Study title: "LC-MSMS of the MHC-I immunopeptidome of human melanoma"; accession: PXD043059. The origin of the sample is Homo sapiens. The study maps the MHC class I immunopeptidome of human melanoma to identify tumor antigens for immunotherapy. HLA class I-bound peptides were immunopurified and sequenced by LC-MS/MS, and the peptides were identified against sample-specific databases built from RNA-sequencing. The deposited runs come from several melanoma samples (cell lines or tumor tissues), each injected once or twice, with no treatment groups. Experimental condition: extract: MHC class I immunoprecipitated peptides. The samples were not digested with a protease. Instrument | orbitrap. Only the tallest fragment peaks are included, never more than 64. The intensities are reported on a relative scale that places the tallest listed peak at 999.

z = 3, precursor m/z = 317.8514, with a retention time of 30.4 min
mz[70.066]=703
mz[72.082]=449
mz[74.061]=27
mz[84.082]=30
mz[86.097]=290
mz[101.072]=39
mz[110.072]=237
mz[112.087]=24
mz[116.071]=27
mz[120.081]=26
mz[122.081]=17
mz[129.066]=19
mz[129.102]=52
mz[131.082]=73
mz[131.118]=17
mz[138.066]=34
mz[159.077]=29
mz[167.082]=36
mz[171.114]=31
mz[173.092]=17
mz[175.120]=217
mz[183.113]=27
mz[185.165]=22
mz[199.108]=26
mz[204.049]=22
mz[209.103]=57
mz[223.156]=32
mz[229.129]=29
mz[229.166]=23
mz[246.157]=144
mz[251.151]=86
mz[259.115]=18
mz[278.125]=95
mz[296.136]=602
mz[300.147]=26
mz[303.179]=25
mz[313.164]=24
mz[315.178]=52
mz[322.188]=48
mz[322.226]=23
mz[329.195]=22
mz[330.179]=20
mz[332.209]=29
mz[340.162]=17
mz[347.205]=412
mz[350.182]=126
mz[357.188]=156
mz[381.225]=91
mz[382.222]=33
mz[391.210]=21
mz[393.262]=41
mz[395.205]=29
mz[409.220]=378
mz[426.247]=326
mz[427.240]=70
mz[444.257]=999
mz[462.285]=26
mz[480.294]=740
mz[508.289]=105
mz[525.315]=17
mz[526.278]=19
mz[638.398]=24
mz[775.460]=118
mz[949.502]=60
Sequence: SAHLVPTAR
Chance of being right: 99%
Other possibilities: none found
PTMs: none
Elemental formula: C41H70N14O12
Bond coverage: 7 of 8
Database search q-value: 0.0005
Taxon: Homo sapiens
Ion assignments: y1 at 175.120 | y2 at 246.157 | y3 at 347.205 | y4 at 444.257 | b2 at 159.077 | b3 at 296.136 | b4 at 409.220 | b5 at 508.289 | y2-17 at 229.129 | y3-18 at 329.195 | y3-17 at 330.179 | y4-18 at 426.247 | y5-18 at 525.315 | y6-18 at 638.398 | y7-18 at 775.460 | b3-18 at 278.125 | b4-18 at 391.210 | a2 at 131.082 | a4 at 381.225 | a5 at 480.294 | internal PT-28 at 171.114 | internal TA at 173.092 | internal PT at 199.108 | internal AH at 209.103 | internal HL-28 at 223.156 | internal HL at 251.151 | internal AHL at 322.188 | Imm-P at 70.066 | Imm-V at 72.082 | Imm-T at 74.061 | Imm-L/I at 86.097 | Imm-H at 110.072 | Imm-R-17 at 112.087